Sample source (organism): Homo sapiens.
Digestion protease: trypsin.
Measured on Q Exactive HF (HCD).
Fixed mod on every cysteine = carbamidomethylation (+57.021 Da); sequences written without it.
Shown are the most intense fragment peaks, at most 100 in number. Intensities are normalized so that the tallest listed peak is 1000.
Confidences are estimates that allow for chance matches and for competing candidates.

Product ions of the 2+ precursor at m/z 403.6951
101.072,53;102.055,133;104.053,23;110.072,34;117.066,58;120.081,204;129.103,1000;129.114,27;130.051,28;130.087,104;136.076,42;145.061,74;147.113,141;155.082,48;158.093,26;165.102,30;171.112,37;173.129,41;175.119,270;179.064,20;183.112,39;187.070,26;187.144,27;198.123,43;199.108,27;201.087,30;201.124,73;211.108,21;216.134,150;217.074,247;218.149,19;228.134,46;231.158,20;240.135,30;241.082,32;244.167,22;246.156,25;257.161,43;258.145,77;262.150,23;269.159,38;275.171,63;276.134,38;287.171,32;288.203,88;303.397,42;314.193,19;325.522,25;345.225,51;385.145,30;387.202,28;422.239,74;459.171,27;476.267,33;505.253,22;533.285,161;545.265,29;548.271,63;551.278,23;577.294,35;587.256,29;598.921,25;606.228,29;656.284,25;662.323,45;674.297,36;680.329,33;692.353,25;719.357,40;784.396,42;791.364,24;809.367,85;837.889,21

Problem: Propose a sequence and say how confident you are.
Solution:
1. SGEGMGIR, 0.99

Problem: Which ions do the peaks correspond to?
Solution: 175.119 = y1; 288.203 = y2; 345.225 = y3; 476.267 = y4; 533.285 = y5; 662.323 = y6; 719.357 = y7; 145.061 = b2; 158.093 = y1-NH3; 117.066 = a2; 102.055 = immonium E; 104.053 = immonium M; 129.114 = immonium R

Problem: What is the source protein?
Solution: Pyruvate carboxylase, mitochondrial (PC, P11498), residues 399 to 406.